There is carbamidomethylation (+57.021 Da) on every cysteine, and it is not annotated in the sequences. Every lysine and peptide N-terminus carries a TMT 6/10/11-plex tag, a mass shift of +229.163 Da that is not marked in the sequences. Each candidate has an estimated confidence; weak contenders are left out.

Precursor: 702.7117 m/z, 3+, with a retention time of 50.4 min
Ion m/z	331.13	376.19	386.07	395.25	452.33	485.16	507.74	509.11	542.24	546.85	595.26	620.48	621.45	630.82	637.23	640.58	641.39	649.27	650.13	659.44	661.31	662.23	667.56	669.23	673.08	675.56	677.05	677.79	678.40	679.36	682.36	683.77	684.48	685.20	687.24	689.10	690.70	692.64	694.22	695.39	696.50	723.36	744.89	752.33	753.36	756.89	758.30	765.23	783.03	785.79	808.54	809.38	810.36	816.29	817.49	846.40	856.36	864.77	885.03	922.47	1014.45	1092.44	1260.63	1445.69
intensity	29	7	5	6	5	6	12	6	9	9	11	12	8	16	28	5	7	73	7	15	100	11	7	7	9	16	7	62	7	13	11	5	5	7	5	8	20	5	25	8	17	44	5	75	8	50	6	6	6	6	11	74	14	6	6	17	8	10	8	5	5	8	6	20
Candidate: GPTGPIGP(+15.99)P(+15.99)GPAGQP(+15.99)GDK (moderate)
Observed mass: 2105.113 Da
Peak assignments:
331.13	y(4)++
376.19	y(1)+
395.25	y(5)++
485.16	b(3)+
507.74	y(8)++
542.24	b(4)+
546.85	b(10)++
595.26	b(11)++
630.82	b(12)++
649.27	y(11)++
659.44	b(13)++
661.31	y(4)+
662.23	y(4)+ isotope
677.79	y(12)++
723.36	b(14)++
752.33	b(6)+
753.36	b(6)+ isotope
783.03	y(14)++
808.54	b(16)++
809.38	b(7)+
810.36	b(7)+ isotope
846.40	y(6)+
922.47	b(8)+
1014.45	y(8)+
1092.44	b(10)+
1260.63	b(12)+
1445.69	b(14)+

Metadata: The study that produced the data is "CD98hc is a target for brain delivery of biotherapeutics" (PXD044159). Sample source (organism): Homo sapiens. Proteolysis was carried out with trypsin. For these measurements the instrument was Orbitrap Fusion and fragmentation was done by CID. Fragment m/z values are accurate only to about 0.5.